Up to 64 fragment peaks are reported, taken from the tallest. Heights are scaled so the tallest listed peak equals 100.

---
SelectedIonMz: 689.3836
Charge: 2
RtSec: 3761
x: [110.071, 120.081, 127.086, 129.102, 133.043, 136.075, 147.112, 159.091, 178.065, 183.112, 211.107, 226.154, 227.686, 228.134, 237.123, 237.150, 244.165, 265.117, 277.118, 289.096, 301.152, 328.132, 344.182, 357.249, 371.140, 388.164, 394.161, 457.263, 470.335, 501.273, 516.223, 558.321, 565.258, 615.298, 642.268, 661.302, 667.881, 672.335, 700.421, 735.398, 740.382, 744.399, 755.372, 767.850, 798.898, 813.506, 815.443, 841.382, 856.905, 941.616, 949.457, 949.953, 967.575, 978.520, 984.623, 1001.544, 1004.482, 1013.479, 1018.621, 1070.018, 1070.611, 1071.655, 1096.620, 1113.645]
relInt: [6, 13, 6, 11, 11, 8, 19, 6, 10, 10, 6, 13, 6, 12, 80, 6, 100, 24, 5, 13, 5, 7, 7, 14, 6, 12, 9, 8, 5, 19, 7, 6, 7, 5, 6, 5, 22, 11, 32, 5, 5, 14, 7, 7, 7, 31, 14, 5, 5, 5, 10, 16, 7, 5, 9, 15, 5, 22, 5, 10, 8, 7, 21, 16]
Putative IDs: {"TYEK(carb)LTEIIPK": 0.90}
Intensity explained: 51% | Bonds covered: 8 of 10 | Protein's organism: Homo sapiens | Precursor neutral mass: 1376.753 Da | Residues the ladder does not order: T1-Y2, T6-E7
Marked peaks:
147.112 → y1
244.165 → y2
357.249 → y3
470.335 → y4
700.421 → y6
813.506 → y7
1113.645 → y9
265.117 → b2
394.161 → b3
565.258 → b4
129.102 → y1-H2O
226.154 → y2-H2O
967.575 → y8-NH3
1096.620 → y9-NH3
1004.482 → b8-NH3
237.123 → a2
301.152 → int(EK(carb))
344.182 → int(LTE)
457.263 → int(LTEI)
136.075 → imm. Y

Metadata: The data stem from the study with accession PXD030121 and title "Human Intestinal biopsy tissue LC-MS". Biological source: Homo sapiens. Conditions of this sample: material: colon biopsy tissue; clinical group: severe ulcerative colitis; treatment: none (no infliximab history). The protein sample was treated with trypsin for digestion. Recorded with HCD fragmentation (instrument: Orbitrap Exploris 480).